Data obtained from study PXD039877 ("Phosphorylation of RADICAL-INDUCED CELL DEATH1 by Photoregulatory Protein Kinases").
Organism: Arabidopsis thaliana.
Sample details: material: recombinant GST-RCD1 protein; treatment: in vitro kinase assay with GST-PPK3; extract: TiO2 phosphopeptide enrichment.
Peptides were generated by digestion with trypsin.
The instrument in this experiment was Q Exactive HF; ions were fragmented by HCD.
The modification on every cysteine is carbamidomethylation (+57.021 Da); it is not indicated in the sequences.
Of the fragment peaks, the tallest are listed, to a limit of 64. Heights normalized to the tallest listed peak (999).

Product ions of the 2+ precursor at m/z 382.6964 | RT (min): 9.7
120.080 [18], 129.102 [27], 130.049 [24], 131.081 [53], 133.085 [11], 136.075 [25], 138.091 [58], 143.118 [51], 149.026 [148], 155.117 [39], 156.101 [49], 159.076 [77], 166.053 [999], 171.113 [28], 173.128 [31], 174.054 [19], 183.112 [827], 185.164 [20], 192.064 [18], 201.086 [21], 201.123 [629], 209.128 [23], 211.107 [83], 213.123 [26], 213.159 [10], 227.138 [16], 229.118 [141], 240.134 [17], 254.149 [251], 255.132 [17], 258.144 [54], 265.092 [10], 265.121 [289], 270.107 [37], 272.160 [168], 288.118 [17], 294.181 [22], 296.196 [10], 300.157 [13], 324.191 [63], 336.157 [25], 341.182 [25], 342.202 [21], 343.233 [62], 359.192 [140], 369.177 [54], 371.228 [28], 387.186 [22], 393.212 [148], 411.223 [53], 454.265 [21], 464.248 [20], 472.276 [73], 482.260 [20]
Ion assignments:
m/z 166.053: y1+
m/z 265.121: y2+
m/z 336.157: y3+
m/z 229.118: b2+
m/z 342.202: b3+
m/z 272.160: y3-CH4SO+
m/z 359.192: y4-CH4SO+
m/z 472.276: y5-CH4SO+
m/z 211.107: b2-H2O+
m/z 324.191: b3-H2O+
m/z 411.223: b4-H2O+
m/z 482.260: b5-H2O+
m/z 201.123: a2+
m/z 131.081: SA-CO internal
m/z 143.118: AV-CO internal
m/z 159.076: SA internal
m/z 171.113: AV internal
m/z 185.164: VL-CO internal
m/z 213.159: VL internal
m/z 240.134: SAV-H2O internal
m/z 258.144: SAV internal
m/z 371.228: VLSA internal
Putative peptide: EVLSAVM(+15.99)
Confidence: 98%
Modified residues: oxidation on M7
Chemical formula: C32H57N7O12S
Bond coverage: 5 of 6
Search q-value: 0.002
Stretches of unproven order: E1-V2